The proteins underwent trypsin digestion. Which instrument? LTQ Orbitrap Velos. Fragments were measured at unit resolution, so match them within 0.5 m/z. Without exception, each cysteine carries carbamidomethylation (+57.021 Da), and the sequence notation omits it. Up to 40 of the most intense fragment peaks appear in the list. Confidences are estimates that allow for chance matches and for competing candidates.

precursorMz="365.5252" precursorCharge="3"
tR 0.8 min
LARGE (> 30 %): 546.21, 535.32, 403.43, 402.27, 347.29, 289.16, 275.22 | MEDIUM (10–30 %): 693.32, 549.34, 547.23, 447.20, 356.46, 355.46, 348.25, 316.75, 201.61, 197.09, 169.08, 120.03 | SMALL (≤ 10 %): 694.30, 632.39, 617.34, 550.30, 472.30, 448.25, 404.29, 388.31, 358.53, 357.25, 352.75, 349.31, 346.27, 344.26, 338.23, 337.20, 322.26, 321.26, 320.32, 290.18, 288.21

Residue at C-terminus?
It is arginine (R).

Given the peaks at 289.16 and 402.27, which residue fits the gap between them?
The gap is 113.11, which matches leucine or isoleucine (L/I), residue mass 113.08.

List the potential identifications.
AM[Oxidation]VEVFLNR
Confidence in the match: firm

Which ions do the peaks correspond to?
289.16: y2; 402.27: y3; 201.61: y3^2; 549.34: y4; 275.22: y4^2; 447.20: b4; 546.21: b5; 693.32: b6; 347.29: b6^2; 120.03: imm F; 403.43: y3 M+1; 448.25: b4 M+1; 547.23: b5 M+1; 550.30: y4 M+1; 694.30: b6 M+1